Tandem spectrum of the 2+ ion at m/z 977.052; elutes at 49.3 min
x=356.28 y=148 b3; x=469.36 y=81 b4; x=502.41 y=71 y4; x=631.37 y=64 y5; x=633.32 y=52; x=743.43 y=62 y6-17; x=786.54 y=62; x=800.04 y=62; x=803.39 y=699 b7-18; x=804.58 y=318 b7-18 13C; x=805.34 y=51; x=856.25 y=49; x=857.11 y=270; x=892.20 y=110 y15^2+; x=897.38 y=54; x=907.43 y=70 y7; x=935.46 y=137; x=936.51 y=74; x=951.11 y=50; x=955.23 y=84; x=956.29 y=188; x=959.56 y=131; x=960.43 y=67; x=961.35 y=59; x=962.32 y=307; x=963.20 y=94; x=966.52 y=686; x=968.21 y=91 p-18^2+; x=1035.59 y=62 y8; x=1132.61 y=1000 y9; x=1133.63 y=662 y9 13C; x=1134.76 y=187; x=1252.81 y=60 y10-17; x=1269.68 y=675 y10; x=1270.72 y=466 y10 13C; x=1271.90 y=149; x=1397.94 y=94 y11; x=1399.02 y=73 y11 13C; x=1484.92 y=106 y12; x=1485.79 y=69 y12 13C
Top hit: [Carbamidomethyl]-LANLSKHPKFEEILTR (confidence 0.85)
Modified residues: carbamidomethylation on the N-terminus; Elemental formula: C88H145N25O25; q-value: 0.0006; Species: Mus musculus; Stretches of unproven order: A2-N3, F10-E11, I13-R16

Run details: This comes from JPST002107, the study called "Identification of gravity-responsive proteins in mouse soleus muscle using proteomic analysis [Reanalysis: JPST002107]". Organism: Mus musculus. The peptides come from proteins digested with trypsin. Instrument and fragmentation method: LTQ Orbitrap Elite, CID. The fragment scans are low resolution (about ±0.5 m/z).